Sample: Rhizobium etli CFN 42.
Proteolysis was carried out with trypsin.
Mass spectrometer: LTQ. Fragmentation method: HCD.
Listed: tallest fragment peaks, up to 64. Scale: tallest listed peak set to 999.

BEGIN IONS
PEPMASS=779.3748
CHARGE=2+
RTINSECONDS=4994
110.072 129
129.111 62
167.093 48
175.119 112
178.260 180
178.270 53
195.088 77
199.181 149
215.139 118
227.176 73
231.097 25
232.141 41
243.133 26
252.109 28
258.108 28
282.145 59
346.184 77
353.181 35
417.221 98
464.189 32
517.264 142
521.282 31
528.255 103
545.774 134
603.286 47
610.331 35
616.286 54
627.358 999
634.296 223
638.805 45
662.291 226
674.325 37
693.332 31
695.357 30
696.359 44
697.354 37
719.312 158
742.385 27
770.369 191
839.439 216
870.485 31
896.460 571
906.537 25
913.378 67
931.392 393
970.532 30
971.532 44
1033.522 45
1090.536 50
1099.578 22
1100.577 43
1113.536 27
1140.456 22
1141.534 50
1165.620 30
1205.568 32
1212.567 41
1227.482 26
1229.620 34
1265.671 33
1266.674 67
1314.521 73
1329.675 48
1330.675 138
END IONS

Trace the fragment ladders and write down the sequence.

The uncharged mass of the precursor at m/z 779.3748 (2+) is 1556.735 Da.

y ladder, read from the C-terminal end, beginning with water plus a proton (19.018):
y1 175.119: +156.101 = R
y2 232.141: +57.022 = G
y3 346.184: +114.043 = N
y4 417.221: +71.037 = A
y6 627.358: +210.137 = a gap (could be L/I + P, in either order)
y7 742.385: +115.027 = D
y8 839.439: +97.054 = P
y9 896.460: +57.021 = G
y10 1033.522: +137.062 = H
y11 1090.536: +57.014 = G
y12 1205.568: +115.032 = D
The gap from the last y ion to the whole peptide (MH+) is 352.17, which corresponds to residues left unassigned

Take a proton (1.007) as the start and read the b series from the N-terminus:
b 282.145: +281.138 = residues left unassigned
b 353.181: +71.036 = A
b 662.291: +309.110 = residues left unassigned
b 719.312: +57.021 = G
b 931.392: +212.080 = a gap (could be D + P, in either order)
b 1141.534: +210.142 = a gap (could be L/I + P, in either order)
b 1212.567: +71.033 = A
Remaining mass between the last b ion and MH+ - H2O: 327.16 = residues left unassigned

So far the sequence reads <gap 281.138>ADGHGPD<gap 210.142>ANGR, with masses in place of the unread parts.

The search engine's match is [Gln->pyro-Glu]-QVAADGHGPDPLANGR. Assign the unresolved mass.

The gap of 281.138 is [Gln->pyro-Glu]-QVA, calculated 281.138.
The gap of 210.142 is PL, calculated 210.137.
Its calculated mass is 1556.733 Da, and the precursor gives 1556.735.

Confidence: 99%
Fragment matches:
| m/z | ion |
|---|---|
| 627.358 | y6 |
| 896.460 | y9 |
| 931.392 | b10 |
| 662.291 | b7 |
| 634.296 | a7 |
| 839.439 | y8 |
| 770.369 | prec-H2O++ |
| 719.312 | b8 |
| 517.264 | y10++ |
| 545.774 | y11++ |
| 110.072 | imm(H) |
| 175.119 | y1 |
| 417.221 | y4 |
| 195.088 | int(GH) |
| 346.184 | y3 |
| 913.378 | b10-H2O |
| 282.145 | b3 |
| 1141.534 | b12 |
| 1090.536 | y11 |
| 167.093 | int(GH-CO) |
| 603.286 | y12++ |
| 638.805 | y13++ |
| 1033.522 | y10 |
| 232.141 | y2 |
| 1212.567 | b13 |
| 674.325 | y14++ |
| 610.331 | y6-NH3 |
| 353.181 | b4 |
| 1205.568 | y12 |
| 258.108 | int(AAD) |
| 252.109 | int(GHG) |
| 742.385 | y7 |
| 1113.536 | a12 |